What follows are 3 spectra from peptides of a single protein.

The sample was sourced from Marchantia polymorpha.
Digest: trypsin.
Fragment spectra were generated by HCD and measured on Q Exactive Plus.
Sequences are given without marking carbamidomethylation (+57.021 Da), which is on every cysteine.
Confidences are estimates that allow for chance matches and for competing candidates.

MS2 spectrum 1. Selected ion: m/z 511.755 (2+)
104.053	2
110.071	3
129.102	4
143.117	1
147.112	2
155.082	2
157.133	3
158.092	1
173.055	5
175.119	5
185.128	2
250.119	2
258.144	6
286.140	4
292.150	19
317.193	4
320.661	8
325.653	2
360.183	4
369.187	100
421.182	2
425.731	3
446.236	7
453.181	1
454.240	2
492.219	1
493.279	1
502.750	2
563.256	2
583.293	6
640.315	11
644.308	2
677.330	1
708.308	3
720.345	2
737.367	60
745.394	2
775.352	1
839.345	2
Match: DGLPGHEAAR
Confidence: almost certain
Competing matches: none close
Annotated peaks: 110.071 imm H | 155.082 internal PG | 158.092 y1-17 | 173.055 b2 | 175.119 y1 | 258.144 a3 | 286.140 b3 | 292.150 y5^2 | 317.193 y3 | 320.661 y6^2 | 360.183 y7-18^2 | 369.187 y7^2 | 421.182 internal PGHE | 425.731 y8^2 | 446.236 y4 | 454.240 y9^2 | 492.219 internal PGHEA | 502.750 prec-18^2 | 563.256 internal PGHEAA | 583.293 y5 | 640.315 y6 | 720.345 y7-17 | 737.367 y7

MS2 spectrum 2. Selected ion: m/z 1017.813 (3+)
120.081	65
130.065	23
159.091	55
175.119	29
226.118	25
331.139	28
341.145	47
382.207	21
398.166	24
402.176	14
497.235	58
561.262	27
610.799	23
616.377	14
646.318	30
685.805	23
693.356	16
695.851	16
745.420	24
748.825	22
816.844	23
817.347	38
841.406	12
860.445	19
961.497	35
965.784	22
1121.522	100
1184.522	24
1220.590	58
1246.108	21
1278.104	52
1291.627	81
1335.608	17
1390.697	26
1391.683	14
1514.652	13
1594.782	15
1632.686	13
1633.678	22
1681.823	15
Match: VGPQDPVM(ox)ETNWSGFVAVCTDEAEIKR
Confidence: almost certain
Competing matches: none close
Annotated peaks: 120.081 imm F | 159.091 imm W | 175.119 y1 | 226.118 internal PQ | 331.139 internal WSG | 341.145 internal PQD | 382.207 b4 | 398.166 internal GPQD | 402.176 internal TNW | 497.235 b5 | 561.262 y9^2 | 610.799 y10^2 | 616.377 y5 | 646.318 y11^2 | 693.356 b7 | 695.851 y12^2 | 745.420 y6 | 841.406 y15^2 | 860.445 y7 | 961.497 y8 | 965.784 y25^3 | 1121.522 y9 | 1184.522 b11 | 1220.590 y10 | 1278.104 y22^2 | 1291.627 y11 | 1335.608 y23^2 | 1390.697 y12 | 1514.652 b14 | 1594.782 y14 | 1681.823 y15

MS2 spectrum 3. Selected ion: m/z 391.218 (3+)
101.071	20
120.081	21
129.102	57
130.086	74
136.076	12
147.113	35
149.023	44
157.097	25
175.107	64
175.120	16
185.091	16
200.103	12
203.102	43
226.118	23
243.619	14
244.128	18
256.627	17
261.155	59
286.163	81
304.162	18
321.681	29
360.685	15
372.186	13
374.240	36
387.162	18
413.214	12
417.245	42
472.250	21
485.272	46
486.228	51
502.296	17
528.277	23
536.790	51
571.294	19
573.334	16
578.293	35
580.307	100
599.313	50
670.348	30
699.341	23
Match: VDRDLAQINK
Confidence: almost certain
Competing matches: none close
Annotated peaks: 101.071 imm Q | 129.102 y1-18 | 130.086 y1-17 | 147.113 y1 | 243.619 b4^2 | 244.128 y2-17 | 261.155 y2 | 374.240 y3 | 387.162 internal DRD | 485.272 y4-17 | 486.228 b4 | 502.296 y4 | 528.277 y9-17^2 | 536.790 y9^2 | 573.334 y5 | 599.313 b5 | 670.348 b6

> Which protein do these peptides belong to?
Phospholipase A1 (AXG93_223s1230, A0A176W5H7).

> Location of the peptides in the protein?
VGPQDPVMETNWSGFVAVCTDEAEIKR (248-274), DGLPGHEAAR (308-317), VDRDLAQINK (554-563).

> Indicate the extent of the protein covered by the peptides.
Sequence coverage is 8% (47 of 612 residues).